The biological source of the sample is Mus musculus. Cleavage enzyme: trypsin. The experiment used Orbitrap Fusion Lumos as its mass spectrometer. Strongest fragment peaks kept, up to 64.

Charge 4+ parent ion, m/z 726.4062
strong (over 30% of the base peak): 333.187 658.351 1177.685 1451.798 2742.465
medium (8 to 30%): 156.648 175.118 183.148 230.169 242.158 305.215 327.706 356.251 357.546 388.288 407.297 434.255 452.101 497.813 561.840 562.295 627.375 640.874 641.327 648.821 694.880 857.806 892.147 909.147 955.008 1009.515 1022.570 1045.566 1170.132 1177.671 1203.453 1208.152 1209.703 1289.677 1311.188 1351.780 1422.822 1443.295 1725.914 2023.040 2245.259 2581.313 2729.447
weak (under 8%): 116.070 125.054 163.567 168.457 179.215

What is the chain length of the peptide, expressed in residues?
It has 19 residues.

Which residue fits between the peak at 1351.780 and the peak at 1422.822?
The difference is 71.042, which corresponds to alanine (A), residue mass 71.037.

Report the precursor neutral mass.
Taking the proton mass 1.00728 off the m/z and then multiplying by 4 gives 2901.596 Da.

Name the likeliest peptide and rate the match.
{"(tmtpro)-EK(tmtpro)QQSAAASTDSK(tmtpro)PIDASR": 0.99}

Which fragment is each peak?
y1 at 175.118 | y3 at 333.187 | y6 at 658.351 | y8 at 1177.685 | y16²⁺ at 955.008 | b1 at 434.255 | b3²⁺ at 497.813 | b4²⁺ at 561.840 | b5 at 1209.703 | b6²⁺ at 640.874 | b7 at 1351.780 | b8 at 1422.822 | b11 at 1725.914 | b13 at 2245.259 | y6-NH3 at 641.327 | prec²⁺ at 1451.798 | cleaved tag at 305.215

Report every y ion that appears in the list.
y1, y3, y6, y8 and y16.

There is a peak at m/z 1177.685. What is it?
The signal at m/z 1177.685 is annotated y8: the last 8 residues (SKPIDASR), charge 1+.

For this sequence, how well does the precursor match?
Calculated m/z: 726.4067; error: -0.7 ppm.

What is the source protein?
Aminoacyl tRNA synthase complex-interacting multifunctional protein 1 (Aimp1, P31230), residues 134 to 152.